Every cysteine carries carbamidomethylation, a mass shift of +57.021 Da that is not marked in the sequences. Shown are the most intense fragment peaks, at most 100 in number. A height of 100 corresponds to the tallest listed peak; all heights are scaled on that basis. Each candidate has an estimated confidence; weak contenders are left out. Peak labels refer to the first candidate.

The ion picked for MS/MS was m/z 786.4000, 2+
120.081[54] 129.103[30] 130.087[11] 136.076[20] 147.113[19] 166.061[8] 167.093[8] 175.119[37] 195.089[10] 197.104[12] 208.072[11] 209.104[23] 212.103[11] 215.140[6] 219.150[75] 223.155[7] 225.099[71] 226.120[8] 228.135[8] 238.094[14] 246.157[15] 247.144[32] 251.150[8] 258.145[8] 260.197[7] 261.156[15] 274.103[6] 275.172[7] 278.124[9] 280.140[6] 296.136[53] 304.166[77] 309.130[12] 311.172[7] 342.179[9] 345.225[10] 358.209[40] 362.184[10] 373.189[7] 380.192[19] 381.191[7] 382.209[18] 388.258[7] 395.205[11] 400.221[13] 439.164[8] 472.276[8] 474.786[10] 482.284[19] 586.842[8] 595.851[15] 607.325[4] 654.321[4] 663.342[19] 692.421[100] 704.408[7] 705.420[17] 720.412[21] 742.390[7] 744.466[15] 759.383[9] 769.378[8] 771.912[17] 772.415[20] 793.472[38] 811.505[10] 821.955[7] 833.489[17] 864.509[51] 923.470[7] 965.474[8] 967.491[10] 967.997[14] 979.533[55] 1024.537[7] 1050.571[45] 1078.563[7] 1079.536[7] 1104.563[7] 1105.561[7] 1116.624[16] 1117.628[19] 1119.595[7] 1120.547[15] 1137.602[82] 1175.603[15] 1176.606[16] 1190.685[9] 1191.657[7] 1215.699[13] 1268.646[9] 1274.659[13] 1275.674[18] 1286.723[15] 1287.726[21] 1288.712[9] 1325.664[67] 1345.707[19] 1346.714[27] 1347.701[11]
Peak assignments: imm. F at 120.081, y1+ at 175.119, a2+ at 219.150, int LH-CO at 223.155, y2+ at 246.157, b2+ at 247.144, int LH at 251.150, int SAD at 274.103, b3+ at 304.166, y3+ at 345.225, y4+ at 482.284, y13++ at 663.342, y6+ at 692.421, y7+ at 793.472, y8+ at 864.509, y9+ at 979.533, y10+ at 1050.571, y11-H2O+ at 1119.595, y11+ at 1137.602, y12+ at 1268.646, y13+ at 1325.664
Sequence: FVGMSADATPLHVAR (99%)
Modifications: none
Elemental formula: C69H110N20O20S
Calculated mass: 1570.7926 Da
Share of listed intensity explained: 43%
Bonds covered: 12 of 14
Source protein: Coiled-coil domain-containing protein R3HCC1L (R3HCC1L, Q7Z5L2)
Species: Homo sapiens
Precursor neutral mass: 1570.785 Da
Order not fixed by the main ion series: F1-V2, P10-L11

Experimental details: Organism of origin: Homo sapiens. Sample conditions: run type: fraction series; strain: HEK293; material: cells; dose: 250 µg peptide; fraction: 06. The peptides come from proteins digested with trypsin. The peptide ions were fragmented by HCD.